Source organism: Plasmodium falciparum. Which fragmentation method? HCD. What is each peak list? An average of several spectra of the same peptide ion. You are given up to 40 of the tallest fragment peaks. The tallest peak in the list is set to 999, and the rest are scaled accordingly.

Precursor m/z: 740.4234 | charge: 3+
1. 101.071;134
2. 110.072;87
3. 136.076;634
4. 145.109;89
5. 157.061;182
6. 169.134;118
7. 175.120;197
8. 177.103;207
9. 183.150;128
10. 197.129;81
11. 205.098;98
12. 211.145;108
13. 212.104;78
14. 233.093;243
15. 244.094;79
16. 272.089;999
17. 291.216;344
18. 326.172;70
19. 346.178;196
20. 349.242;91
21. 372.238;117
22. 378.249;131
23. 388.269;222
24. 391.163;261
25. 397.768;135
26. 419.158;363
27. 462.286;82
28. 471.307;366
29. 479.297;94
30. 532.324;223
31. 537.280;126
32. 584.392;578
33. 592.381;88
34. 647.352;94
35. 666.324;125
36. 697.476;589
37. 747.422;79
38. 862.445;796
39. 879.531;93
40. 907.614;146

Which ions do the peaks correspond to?
- y1 +R, 175.120
- y4 +YQA, 537.280
- y5 +E, 666.324
- y7 +PV, 862.445
- b2 +(itraq4)-NL, 372.238
- b3 +V, 471.307
- b4 +I, 584.392
- b5 +L, 697.476
- b7 +PI, 907.614
- internal-PV-CO, 169.134
- internal-LP-CO, 183.150
- internal-PV, 197.129
- internal-LP, 211.145
- internal-PVE, 326.172
- Q immonium, 101.071
- Y immonium, 136.076
- cleaved tag, 145.109

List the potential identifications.
(itraq4)-NLVILPIYSSLPVEYQAR (confident)

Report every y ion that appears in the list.
y1, y4, y5 and y7.

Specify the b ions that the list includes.
b2, b3, b4, b5 and b7.